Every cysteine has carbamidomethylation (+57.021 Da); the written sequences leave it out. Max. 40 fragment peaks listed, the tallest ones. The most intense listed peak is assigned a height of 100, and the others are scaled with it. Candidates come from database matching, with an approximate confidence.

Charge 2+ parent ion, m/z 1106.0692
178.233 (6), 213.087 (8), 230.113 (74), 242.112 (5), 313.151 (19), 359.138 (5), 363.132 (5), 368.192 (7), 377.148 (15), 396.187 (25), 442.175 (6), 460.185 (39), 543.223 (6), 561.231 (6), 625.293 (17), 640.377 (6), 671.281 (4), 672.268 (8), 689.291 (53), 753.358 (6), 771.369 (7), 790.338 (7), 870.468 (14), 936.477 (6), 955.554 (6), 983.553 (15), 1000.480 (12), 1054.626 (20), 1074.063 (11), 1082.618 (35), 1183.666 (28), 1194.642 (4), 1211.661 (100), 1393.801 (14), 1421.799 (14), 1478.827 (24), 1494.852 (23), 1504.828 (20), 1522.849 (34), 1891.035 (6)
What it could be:
1. RLLQETELVEPLTPSGAM(ox)PN | good, 90%
PTMs: oxidation on M18; Molecular formula: C95H159N25O33S; Theoretical neutral mass: 2210.1253 Da; Matched intensity: 86%; Bonds covered: 9 of 19; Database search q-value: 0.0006; Taxon: Homo sapiens; Specificity: one end was not made by the enzyme; Order not shown by the fragments: R1-E5, T6-E7, P11-L12, P14-A17, P19-N20
Fragment ions: 213.087 y2-NH3, 230.113 y2, 242.112 int PSG, 313.151 y3-CH4SO, 359.138 y3-H2O, 363.132 int SGAM(ox), 377.148 y3, 460.185 int PSGAM(ox), 625.293 y7-CH4SO, 640.377 b5, 671.281 y7-H2O, 672.268 y7-NH3, 689.291 y7, 790.338 y8, 870.468 b7, 936.477 y10-CH4SO, 955.554 a8, 983.553 b8, 1000.480 y10, 1054.626 a9, 1074.063 precursor-CH4SO++, 1082.618 b9, 1183.666 a10, 1194.642 b10-NH3, 1211.661 b10, 1393.801 a12, 1421.799 b12, 1494.852 a13, 1504.828 b13-H2O, 1522.849 b13

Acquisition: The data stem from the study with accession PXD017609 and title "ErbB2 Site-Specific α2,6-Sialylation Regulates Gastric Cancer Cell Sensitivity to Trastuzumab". The sample analysed here came from Homo sapiens. Recorded for this sample: material: ErbB2 immunoprecipitate, gel band. Enzyme: trypsin. Instrument = Orbitrap Fusion; fragmentation = HCD.